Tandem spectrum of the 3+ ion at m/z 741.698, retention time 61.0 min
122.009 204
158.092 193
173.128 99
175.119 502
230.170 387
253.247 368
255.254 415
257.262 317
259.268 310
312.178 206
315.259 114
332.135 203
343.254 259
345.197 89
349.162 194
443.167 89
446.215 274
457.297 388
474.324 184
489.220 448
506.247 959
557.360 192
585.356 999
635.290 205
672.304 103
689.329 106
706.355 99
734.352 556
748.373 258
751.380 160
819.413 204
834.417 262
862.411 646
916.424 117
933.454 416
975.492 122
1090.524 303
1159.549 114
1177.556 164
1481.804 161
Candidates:
1. [+229.1629]-LNQC[+45.9877]QLDSINALEPD[-18.0106]HR, probability 40%
2. another sequence or form, probability 60%
Annotation: 158.092 is y_1-NH3 | 175.119 is y_1 | 230.170 is cleaved tag | 312.178 is y_2 | 315.259 is a_1 | 332.135 is internal-PD[-18.0106]H | 343.254 is b_1 | 457.297 is b_2 | 489.220 is y_4-NH3 | 506.247 is y_4 | 557.360 is a_3 | 585.356 is b_3 | 635.290 is y_5 | 706.355 is a_4 | 734.352 is b_4 | 748.373 is y_6 | 819.413 is y_7 | 834.417 is a_5 | 862.411 is b_5 | 916.424 is y_8-NH3 | 933.454 is y_8 | 975.492 is b_6 | 1090.524 is b_7 | 1159.549 is b_8-H2O | 1177.556 is b_8

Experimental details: Organism(s): Lathyrus oleraceus subsp. oleraceus. The sample: material: seed protein isolate. Protease: trypsin. Spectrometer: Q Exactive.